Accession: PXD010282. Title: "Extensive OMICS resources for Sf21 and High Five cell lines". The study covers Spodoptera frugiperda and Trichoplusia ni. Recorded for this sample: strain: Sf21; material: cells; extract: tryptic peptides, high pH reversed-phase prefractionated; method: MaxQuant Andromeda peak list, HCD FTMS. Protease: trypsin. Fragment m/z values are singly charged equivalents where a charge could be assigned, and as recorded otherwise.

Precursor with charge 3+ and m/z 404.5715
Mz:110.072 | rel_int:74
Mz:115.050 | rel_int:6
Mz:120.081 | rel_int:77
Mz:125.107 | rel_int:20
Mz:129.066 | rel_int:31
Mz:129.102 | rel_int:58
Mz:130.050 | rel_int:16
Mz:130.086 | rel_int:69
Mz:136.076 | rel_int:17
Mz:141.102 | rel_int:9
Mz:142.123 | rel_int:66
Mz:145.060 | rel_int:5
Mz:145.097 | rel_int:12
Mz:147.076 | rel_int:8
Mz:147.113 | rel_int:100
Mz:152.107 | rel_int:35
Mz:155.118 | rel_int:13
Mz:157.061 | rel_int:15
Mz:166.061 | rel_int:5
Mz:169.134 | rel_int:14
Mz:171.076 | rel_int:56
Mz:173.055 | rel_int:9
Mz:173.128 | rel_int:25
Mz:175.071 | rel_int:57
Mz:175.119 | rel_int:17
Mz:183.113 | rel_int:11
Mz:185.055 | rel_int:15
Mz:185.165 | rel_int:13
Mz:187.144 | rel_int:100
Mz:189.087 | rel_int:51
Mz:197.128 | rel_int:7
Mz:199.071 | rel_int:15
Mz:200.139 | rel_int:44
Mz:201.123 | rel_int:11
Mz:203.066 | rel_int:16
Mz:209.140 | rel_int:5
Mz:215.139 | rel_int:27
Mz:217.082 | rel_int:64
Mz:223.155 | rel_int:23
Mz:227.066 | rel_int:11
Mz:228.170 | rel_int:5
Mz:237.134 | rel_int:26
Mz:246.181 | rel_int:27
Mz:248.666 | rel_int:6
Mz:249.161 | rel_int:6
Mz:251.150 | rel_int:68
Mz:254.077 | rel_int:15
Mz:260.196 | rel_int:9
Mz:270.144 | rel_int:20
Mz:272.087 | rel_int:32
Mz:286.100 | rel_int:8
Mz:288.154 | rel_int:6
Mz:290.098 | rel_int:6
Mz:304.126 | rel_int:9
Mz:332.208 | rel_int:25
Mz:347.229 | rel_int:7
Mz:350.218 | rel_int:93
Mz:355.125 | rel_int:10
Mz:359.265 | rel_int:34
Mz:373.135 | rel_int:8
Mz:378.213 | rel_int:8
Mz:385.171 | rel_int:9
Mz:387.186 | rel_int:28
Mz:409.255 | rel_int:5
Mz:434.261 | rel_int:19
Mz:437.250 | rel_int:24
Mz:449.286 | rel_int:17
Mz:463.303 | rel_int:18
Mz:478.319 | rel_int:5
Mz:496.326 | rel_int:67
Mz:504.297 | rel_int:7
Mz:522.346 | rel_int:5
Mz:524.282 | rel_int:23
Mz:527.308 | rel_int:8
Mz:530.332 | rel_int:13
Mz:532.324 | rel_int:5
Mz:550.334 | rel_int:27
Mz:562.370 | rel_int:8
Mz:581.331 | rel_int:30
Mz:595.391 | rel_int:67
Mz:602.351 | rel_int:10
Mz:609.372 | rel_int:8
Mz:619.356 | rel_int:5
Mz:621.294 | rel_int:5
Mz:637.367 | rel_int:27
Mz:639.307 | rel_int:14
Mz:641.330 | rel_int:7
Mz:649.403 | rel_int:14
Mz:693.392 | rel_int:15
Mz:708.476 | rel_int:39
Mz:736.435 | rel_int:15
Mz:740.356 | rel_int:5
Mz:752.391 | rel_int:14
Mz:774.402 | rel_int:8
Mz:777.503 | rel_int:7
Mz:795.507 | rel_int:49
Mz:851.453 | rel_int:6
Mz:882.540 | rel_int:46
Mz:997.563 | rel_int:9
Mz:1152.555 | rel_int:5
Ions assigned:
187.144 a(2)
147.113 y(1)
350.218 internal LVH
110.072 imm(H)
130.086 y(1)-NH3
595.391 y(5)
496.326 y(4)
129.102 y(1)-H2O
795.507 y(7)
882.540 y(8)
708.476 y(6)
359.265 y(3)
272.087 internal DSS-H2O
215.139 b(2)
246.181 y(2)
437.250 internal SLVH
270.144 internal SSL-H2O
463.303 internal LVHL
449.286 internal VHLV
997.563 y(9)
197.128 b(2)-H2O
777.503 y(7)-H2O
248.666 y(4) 2+
290.098 internal DSS
288.154 internal SSL
228.170 y(2)-H2O
Plausible peptides:
1. LTDSSLVHLVK (prob. 99%)
Modifications: none | Molecular formula: C54H94N14O17 | Precursor mass error: +0.4 ppm | Cleavages seen: 9 of 10